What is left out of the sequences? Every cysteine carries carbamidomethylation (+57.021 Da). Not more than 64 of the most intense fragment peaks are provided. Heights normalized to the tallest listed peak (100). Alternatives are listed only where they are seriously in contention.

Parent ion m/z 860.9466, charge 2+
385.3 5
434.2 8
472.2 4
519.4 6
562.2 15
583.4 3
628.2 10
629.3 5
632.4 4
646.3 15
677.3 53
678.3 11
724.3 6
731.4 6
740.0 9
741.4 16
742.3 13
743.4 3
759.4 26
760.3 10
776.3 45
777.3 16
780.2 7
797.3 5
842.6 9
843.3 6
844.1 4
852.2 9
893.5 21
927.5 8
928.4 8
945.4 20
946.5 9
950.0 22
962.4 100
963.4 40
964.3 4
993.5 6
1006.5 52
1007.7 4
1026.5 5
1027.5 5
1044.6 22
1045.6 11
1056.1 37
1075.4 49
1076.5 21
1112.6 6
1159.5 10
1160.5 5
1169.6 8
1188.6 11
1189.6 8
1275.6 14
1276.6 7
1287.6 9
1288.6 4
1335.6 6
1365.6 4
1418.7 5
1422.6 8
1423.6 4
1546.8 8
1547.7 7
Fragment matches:
m/z 434.2: y3
m/z 562.2: y4
m/z 677.3: y5
m/z 776.3: y6
m/z 962.4: y7
m/z 1075.4: y8
m/z 1188.6: y9
m/z 1275.6: y10
m/z 1422.6: y11
m/z 646.3: b6
m/z 759.4: b7
m/z 945.4: b8
m/z 1044.6: b9
m/z 1159.5: b10
m/z 1287.6: b11
m/z 1418.7: b12
m/z 1546.8: b13
m/z 628.2: b6-H2O
m/z 741.4: b7-H2O
m/z 927.5: b8-H2O
m/z 1026.5: b9-H2O
m/z 731.4: a7
m/z 852.2: precursor-H2O^2
m/z 678.3: y5 13C
m/z 760.3: b7 13C
m/z 777.3: y6 13C
m/z 946.5: b8 13C
m/z 963.4: y7 13C
m/z 1045.6: b9 13C
m/z 1076.5: y8 13C
m/z 1160.5: b10 13C
m/z 1189.6: y9 13C
m/z 1276.6: y10 13C
m/z 1288.6: b11 13C
m/z 1423.6: y11 13C
m/z 1547.7: b13 13C
Assignment: LGQFSLLWVDQMQR, firm, 99%
Modified residues: none
Explained intensity: 70%
Neutral mass: 1719.879 Da

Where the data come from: The sample was prepared from Ceratopteris richardii. Sample conditions: run type: fraction series; material: frond extract; extract: native extract, size exclusion chromatography. Proteolysis was carried out with trypsin. The mass spectrometer used for acquisition was Orbitrap Fusion. MS2 resolution: low (0.5 m/z tolerance).